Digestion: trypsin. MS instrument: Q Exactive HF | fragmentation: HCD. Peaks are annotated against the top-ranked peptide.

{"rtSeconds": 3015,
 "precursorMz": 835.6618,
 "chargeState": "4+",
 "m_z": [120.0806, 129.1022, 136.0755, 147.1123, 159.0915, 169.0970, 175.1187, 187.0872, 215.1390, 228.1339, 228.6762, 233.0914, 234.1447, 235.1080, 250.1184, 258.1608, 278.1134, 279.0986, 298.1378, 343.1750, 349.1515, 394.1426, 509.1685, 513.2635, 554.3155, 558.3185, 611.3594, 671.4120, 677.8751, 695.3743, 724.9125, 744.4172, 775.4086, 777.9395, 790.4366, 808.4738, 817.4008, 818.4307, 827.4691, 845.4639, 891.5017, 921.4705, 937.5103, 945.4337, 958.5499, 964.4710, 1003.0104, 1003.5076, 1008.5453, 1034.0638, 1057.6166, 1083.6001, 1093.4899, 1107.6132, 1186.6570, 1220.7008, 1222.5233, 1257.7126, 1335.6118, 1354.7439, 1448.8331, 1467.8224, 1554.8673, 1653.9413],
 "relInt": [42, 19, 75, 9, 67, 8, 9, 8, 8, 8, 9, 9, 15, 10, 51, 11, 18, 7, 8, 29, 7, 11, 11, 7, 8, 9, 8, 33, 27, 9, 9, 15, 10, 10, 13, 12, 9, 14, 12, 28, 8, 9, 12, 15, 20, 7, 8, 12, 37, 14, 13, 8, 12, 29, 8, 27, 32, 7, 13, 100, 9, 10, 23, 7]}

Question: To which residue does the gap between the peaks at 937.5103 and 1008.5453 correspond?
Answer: For a gap of 71.0350, the match is alanine (A), with residue mass 71.0371.

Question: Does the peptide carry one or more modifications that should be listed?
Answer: No, there is none to report.

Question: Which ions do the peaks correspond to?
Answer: y1 +K at 147.1123 | y2 +S at 234.1447 | y6 at 671.4120 | y7 +H at 808.4738 | y8 +E at 937.5103 | y9 +A at 1008.5453 | y10 +V at 1107.6132 | y10(2+) at 554.3155 | y11 +L at 1220.7008 | y13 +DI at 1448.8331 | y13(2+) at 724.9125 | y14(2+) +M at 790.4366 | y16(2+) +DF at 921.4705 | y17(2+) +Y at 1003.0104 | b2 +NY at 278.1134 | b3 +A at 349.1515 | b8 at 964.4710 | b9 +E at 1093.4899 | b10 +E at 1222.5233 | b11 +I at 1335.6118 | y1-H2O at 129.1022 | y4-NH3(2+) at 215.1390 | a2 at 250.1184 | YA internal at 235.1080 | YD internal at 279.0986 | DFM internal at 394.1426 | DFMD internal at 509.1685 | immonium F at 120.0806 | immonium Y at 136.0755 | y17(2+) M+1 at 1003.5076

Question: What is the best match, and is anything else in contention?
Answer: {"NYATYHTLEEIYDFMDILVAEHPQLVSK": "confident, 99%"}

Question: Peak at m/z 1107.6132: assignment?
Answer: Identity of m/z 1107.6132: y10 - the last 10 residues (VAEHPQLVSK), charge 1+.